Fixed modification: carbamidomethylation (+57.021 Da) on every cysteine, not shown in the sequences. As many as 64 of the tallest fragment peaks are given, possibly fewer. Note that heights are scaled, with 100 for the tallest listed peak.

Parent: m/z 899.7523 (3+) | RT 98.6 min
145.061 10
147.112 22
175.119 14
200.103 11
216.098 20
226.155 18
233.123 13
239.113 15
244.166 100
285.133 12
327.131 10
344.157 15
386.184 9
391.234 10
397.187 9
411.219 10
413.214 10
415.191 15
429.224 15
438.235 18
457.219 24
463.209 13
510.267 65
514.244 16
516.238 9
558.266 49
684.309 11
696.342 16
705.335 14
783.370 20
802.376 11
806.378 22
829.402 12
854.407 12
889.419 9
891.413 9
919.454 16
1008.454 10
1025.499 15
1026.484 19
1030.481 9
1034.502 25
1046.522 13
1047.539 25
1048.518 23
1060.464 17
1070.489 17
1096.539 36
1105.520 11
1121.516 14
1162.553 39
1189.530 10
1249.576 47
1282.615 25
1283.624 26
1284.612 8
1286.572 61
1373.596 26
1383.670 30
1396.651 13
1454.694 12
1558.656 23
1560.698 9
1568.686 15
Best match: ATFHTPFSHLGQSPEACSSYTFPK (0.99)
Mods: only the fixed ones; Matched intensity: 37%; Cleavages seen: 14 of 23; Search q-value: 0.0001; From protein: Enoyl-CoA delta isomerase 2 (Eci2, Q5XIC0); Location: 263-286; Neutral mass: 2696.235 Da; Order taken from the database: A1-H4, P6-F7, G11-Q12, A16-C17, S18-T21
Peak annotations: 244.166 [y2] | 1286.572 [y11] | 558.266 [b5] | 1373.596 [y12] | 457.219 [b4] | 1558.656 [y14] | 147.112 [y1] | 1026.484 [b9] | 226.155 [y2-H2O] | 1070.489 [y19++] | 1060.464 [y9] | 429.224 [a4] | 829.402 [y7] | 802.376 [b7] | 391.234 [y3] | 1008.454 [b9-H2O] | 1189.530 [y10] | 889.419 [b8] | 386.184 [internal TFH]
Likely also present: SGAQATWAELSWPHEK (2+), giving 145.061 [b2] | 216.098 [b3] | 344.157 [b4] | 413.214 [y3] | 415.191 [b5] | 510.267 [y4] | 516.238 [b6] | 696.342 [y5] | 1025.499 [y8] | 1096.539 [y9] | 1282.615 [y10] | 1383.670 [y11] | 1454.694 [y12]

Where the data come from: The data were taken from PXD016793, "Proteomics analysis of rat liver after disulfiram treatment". Origin (species): Rattus norvegicus. Conditions of this sample: strain: Sprague-Dawley; material: liver; treatment: none (standard diet alone); dose: 0 mg/kg body weight; medium: standard diet; time: 12 weeks. The sample was digested using trypsin. The instrument in this experiment was Q Exactive; ions were fragmented by HCD.